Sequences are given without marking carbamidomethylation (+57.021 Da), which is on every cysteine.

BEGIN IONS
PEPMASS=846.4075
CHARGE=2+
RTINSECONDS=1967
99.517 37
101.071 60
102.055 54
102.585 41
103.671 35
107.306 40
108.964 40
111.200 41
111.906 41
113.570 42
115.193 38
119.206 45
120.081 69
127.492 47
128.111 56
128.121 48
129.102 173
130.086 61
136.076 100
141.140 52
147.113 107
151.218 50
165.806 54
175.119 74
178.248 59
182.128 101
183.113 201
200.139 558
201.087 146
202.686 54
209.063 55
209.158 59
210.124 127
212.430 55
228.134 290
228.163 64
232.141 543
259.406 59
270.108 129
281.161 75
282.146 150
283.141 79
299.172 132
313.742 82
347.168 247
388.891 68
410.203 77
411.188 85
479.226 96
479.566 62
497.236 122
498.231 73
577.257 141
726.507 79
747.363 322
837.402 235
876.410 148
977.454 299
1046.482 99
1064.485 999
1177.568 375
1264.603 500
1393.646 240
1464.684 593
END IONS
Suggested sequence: QVAESISTEGLTEN(deam)GR (99%)
Elemental formula: C68H114N20O30
Calculated mass: 1690.8010 Da
Precursor error: -0.3 ppm
Intensity explained: 72%
Neutral mass: 1690.800 Da
Residues whose order the peaks leave open: Q1-V2, G10-L11, T12-E13
Peak annotations:
175.119: y1
232.141: y2
347.168: y3
577.257: y5
747.363: y7
876.410: y8
977.454: y9
1064.485: y10
1177.568: y11
1264.603: y12
1393.646: y13
1464.684: y14
228.134: b2
299.172: b3
1046.482: y10-H2O
210.124: b2-H2O
281.161: b3-H2O
282.146: b3-NH3
410.203: b4-H2O
411.188: b4-NH3
497.236: b5-H2O
101.071: a1
200.139: a2
837.402: precursor-H2O^2
201.087: internal AE
102.055: imm E

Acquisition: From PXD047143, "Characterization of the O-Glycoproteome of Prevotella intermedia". Source species: Prevotella intermedia ATCC 25611 = DSM 20706. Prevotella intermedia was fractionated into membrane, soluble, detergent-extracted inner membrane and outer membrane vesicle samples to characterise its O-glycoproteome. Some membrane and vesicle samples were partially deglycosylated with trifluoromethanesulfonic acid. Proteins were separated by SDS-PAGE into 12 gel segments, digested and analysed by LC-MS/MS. Sample details: strain: ATCC 25611. Digestion was done with trypsin. MS used: Orbitrap Fusion Lumos.